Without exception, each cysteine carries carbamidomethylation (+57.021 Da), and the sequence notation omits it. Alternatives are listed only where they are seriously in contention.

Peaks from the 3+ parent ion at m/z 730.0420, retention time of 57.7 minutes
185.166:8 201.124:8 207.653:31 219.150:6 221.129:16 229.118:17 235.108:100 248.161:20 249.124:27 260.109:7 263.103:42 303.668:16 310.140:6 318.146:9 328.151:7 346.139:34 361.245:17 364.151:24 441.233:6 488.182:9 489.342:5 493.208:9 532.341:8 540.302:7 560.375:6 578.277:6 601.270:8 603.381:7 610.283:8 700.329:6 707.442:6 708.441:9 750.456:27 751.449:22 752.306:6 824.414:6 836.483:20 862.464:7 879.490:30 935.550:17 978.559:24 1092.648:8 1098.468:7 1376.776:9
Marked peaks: y2 248.16 | y3 361.25 | y4 532.34 | y5 603.38 | y6 750.46 | y7 879.49 | y8 978.56 | b2 263.10 | b3 364.15 | b5 610.28 | y7-NH3 862.46 | b3-H2O 346.14 | b4-H2O 493.21 | b6-H2O 752.31 | a2 235.11 | internal VE-CO 201.12 | internal FT-CO 221.13 | internal VE 229.12 | internal FT 249.12 | internal PTE-H2O 310.14 | internal PTE 328.15 | internal PTEI 441.23 | internal CPTE 488.18 | internal PTEIV 540.30
Leading candidate: DFTFVCPTEIVEFAK[+43.0058]LTK - fairly high
Modifications: carbamylation on K15; Explained intensity: 69%

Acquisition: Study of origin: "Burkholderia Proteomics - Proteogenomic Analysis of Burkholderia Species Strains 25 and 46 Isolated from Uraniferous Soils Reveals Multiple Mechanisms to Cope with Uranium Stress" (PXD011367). The sample comes from Burkholderia sp. H5.7(2011). Sample conditions: strain: SRS-46; genome: SAMN08567954; material: cells; treatment: uranyl nitrate; dose: 1000 µM uranium; time: 1 day; medium: 4 M medium with 0.04% yeast extract. The digesting enzyme was trypsin. The mass spectrometer was Q Exactive.